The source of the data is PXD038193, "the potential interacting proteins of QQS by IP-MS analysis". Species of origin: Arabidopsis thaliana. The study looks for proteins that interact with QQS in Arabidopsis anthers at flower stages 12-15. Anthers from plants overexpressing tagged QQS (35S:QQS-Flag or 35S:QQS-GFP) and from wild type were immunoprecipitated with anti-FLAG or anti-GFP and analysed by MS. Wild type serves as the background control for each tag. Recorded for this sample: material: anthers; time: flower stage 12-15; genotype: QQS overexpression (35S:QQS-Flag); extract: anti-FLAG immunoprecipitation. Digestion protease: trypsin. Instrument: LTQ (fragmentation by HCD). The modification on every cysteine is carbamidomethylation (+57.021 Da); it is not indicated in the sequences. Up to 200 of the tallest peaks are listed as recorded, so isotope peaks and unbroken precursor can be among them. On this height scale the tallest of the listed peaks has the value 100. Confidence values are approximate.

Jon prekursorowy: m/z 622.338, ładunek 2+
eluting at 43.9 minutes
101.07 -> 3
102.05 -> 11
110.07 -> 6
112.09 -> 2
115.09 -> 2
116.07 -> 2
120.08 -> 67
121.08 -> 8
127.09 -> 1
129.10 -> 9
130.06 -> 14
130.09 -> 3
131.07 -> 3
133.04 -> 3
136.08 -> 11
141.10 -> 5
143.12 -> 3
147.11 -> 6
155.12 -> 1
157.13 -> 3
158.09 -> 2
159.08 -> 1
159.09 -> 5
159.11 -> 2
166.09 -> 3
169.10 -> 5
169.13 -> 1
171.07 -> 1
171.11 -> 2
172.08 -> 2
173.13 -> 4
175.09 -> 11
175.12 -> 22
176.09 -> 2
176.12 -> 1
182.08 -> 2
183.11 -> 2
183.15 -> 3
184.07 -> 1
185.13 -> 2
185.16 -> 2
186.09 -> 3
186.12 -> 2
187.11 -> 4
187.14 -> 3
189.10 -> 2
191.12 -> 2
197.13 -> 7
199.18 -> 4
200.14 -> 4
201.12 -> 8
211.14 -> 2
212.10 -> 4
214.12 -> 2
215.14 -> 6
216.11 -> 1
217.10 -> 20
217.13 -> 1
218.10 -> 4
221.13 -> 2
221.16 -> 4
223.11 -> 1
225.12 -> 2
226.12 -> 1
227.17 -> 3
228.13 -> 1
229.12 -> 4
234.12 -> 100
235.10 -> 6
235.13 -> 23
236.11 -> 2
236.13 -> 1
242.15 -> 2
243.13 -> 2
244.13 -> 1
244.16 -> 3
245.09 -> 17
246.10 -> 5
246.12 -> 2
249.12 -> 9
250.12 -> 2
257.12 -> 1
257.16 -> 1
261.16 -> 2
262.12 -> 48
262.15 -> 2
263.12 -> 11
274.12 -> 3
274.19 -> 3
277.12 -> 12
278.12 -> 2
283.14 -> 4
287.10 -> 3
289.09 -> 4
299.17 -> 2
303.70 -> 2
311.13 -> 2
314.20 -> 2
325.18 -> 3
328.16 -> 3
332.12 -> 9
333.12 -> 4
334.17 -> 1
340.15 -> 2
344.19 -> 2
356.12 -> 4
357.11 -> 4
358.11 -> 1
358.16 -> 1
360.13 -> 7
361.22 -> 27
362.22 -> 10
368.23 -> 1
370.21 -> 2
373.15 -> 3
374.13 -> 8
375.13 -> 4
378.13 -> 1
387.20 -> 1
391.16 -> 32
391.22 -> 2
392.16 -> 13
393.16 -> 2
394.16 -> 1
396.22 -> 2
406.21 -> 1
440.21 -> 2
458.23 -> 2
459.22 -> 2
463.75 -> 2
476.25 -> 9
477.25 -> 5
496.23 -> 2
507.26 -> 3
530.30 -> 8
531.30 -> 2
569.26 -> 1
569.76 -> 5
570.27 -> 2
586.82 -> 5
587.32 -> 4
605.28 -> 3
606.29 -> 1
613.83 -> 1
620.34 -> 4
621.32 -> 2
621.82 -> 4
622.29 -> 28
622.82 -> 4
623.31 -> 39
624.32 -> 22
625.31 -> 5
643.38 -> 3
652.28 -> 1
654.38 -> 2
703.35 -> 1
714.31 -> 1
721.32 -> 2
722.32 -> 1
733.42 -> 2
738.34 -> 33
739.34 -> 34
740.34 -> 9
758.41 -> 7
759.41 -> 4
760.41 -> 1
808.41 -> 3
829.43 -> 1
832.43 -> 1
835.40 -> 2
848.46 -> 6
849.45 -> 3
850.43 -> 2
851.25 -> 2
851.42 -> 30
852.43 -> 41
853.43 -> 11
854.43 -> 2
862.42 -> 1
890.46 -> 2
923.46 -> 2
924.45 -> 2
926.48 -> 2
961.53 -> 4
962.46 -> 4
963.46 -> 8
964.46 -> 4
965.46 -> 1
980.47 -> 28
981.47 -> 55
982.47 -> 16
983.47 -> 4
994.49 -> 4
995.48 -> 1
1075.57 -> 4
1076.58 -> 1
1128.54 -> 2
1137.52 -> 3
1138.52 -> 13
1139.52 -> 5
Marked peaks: y1 (147.11) | y3 (406.21) | y4 (507.26) | y5 (620.34) | y6 (733.42) | y7 (848.46) | y8 (961.53) | y9 (1075.57) | y10^2 (586.82) | b2 (169.10) | b3 (283.14) | b4 (396.22) | y1-H2O (129.10) | y1-NH3 (130.09) | b9-H2O (980.47) | b9-NH3 (981.47) | a2 (141.10) | a4 (368.23) | precursor-NH3^2 (613.83) | imm. C(cam) (133.04) | y10^2 M+1 (587.32) | y7 M+1 (849.45) | b9-NH3 M+1 (982.47) | b9-NH3 M+2 (983.47) | y9 M+1 (1076.58)
Putative peptide: APNLDILTCVK
ID confidence: 90%
Theoretical neutral mass: 1242.6642 Da | Intensity explained: 14% | Precursor neutral mass: 1242.661 Da | Order taken from the database: C9-V10
Likely co-fragmented peptide: NFEIDFDSVR, 2+, precursor 621.29. Ions: y1 (175.12) | b2 (262.12) | y2 (274.19) | y3 (361.22) | b3 (391.16) | y4 (476.25) | y5 (623.31) | y6 (738.34) | y7 (851.42)